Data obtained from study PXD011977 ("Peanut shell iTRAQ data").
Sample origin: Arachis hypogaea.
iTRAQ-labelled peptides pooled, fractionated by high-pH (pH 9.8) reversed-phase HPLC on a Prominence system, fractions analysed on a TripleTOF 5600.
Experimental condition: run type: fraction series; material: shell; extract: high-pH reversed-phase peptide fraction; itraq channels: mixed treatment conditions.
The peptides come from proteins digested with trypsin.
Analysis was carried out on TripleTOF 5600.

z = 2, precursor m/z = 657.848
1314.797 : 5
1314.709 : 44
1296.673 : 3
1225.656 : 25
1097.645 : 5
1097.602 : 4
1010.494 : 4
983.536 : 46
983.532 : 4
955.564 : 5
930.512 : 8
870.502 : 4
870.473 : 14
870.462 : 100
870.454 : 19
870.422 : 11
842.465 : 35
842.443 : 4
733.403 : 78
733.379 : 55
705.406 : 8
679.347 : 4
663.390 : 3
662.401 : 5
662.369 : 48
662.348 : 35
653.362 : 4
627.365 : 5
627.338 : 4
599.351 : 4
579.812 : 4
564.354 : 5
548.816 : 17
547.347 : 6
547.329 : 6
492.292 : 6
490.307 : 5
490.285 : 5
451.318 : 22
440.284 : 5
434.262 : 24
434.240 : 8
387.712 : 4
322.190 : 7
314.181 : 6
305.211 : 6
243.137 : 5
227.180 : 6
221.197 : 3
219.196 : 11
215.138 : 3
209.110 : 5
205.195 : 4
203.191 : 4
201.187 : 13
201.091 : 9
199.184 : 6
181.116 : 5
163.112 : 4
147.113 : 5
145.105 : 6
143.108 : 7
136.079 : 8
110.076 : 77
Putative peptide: [iTRAQ8plex]-ELDAHLLEA, 99%
Modified residues: an iTRAQ 8-plex tag on the N-terminus; Elemental formula: C51[13C]7H95N14[15N]O19; Backbone bonds with an ion: 8 of 8; Protein: Bet v I/Major latex protein domain-containing protein (Ahy_B08g090255, A0A444XZY2); Taxon: Arachis hypogaea
Assigned peaks: 653.362 = y6, 434.262 = b1, 547.347 = b2, 662.369 = b3, 733.403 = b4, 870.462 = b5, 983.536 = b6, 548.816 = b7²⁺, 1225.656 = b8, 705.406 = a4, 842.465 = a5, 322.190 = internal AHL, 305.211 = intact tag